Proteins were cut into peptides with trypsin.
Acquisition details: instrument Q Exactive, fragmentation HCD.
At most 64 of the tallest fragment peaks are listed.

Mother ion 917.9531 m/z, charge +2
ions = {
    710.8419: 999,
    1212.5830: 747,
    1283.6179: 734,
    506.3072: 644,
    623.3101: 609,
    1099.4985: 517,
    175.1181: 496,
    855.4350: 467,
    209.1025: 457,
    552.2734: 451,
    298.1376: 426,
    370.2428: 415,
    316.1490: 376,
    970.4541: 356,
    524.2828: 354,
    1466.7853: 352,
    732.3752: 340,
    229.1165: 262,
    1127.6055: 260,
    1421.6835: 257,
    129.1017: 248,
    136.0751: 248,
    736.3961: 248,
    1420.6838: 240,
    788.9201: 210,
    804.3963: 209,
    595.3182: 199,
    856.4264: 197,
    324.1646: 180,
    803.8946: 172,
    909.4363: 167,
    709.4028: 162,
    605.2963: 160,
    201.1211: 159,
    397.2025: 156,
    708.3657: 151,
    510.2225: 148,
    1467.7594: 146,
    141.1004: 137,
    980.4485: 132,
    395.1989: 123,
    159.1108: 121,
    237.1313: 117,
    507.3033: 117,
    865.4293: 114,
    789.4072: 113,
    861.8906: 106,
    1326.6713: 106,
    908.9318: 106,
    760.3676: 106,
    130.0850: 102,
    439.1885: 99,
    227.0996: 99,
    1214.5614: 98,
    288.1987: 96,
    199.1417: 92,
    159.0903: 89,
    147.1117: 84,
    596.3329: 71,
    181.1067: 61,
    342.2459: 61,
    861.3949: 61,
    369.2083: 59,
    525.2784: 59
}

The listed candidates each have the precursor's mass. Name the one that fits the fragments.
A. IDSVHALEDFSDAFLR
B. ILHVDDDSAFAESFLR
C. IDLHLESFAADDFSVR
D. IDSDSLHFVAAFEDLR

Candidate A, IDSVHALEDFSDAFLR. b and y ion matches: 21 for A, 3 for B, 6 for C and 7 for D.

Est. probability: 0.99
What each peak is:
y1: 175.12
internal-HA-CO: 181.11
a2: 201.12
internal-HA: 209.10
b2: 229.12
internal-VH: 237.13
y2: 288.20
b3-H2O: 298.14
b3: 316.15
internal-SVH: 324.16
internal-SVHA: 395.20
b4-H2O: 397.20
internal-DSVH: 439.19
y4: 506.31
a5: 524.28
b5: 552.27
a6: 595.32
b6-H2O: 605.30
b6: 623.31
y6: 708.37
y12^2+: 710.84
b7: 736.40
y13^2+: 760.37
y14^2+: 803.89
y14^2+ M+1: 804.40
y7: 855.44
y15^2+: 861.39
y15^2+ M+1: 861.89
b8: 865.43
precursor-H2O^2+: 908.93
precursor-NH3^2+: 909.44
y8: 970.45
b9: 980.45
y9: 1099.50
y10: 1212.58
b11: 1214.56
y11: 1283.62
y12: 1420.68
y12 M+1: 1421.68
Probably mixed in: KGLAPEIPEDLYHLIK/2 at m/z 918.52, with y1 147.11, b4 370.24, b6 596.33, y9 1127.61, y12 1466.79